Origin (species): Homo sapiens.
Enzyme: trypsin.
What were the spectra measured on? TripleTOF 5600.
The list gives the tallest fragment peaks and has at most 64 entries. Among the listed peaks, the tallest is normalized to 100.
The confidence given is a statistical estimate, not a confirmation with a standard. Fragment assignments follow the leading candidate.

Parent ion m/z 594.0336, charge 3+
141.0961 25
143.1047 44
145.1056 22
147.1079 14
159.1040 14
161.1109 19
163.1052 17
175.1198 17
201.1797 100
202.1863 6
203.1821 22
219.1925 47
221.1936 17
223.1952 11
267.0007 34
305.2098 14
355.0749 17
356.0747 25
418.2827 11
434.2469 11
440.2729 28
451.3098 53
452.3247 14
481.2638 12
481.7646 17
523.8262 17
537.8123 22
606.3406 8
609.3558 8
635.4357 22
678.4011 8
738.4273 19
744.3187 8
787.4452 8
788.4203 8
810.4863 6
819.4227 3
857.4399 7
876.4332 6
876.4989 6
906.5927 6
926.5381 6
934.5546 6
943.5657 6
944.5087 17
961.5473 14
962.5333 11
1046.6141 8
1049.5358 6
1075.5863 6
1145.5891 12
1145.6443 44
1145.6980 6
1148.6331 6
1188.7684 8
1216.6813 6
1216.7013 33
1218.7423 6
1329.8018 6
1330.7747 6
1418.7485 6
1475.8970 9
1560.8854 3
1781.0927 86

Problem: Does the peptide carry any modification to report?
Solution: Reportable modification: yes; an iTRAQ 8-plex tag on the N-terminus and an iTRAQ 8-plex tag on K11.

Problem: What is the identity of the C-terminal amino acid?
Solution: Lysine, symbol K.

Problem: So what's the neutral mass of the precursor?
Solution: Result 1779.079 Da; calc: (m/z − 1.00728) × 3.

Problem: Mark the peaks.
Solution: {"y1 +K[iTRAQ8plex]": 451.3098, "y3 +AL": 635.4357, "y6 +SLA": 906.5927, "b1 +[iTRAQ8plex]-E": 434.2469, "b6": 961.5473, "b6++": 481.2638, "b7++ +L": 537.8123, "b8 +A": 1145.6443, "b9 +A": 1216.7013, "b10 +L": 1329.8018, "b6-NH3": 944.5087, "intact tag": 305.2098}

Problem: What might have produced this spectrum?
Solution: [iTRAQ8plex]-ERNGLSLAALK[iTRAQ8plex], probability 98%

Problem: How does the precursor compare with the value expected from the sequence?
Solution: Expected m/z 594.0349; deviation -2.1 ppm.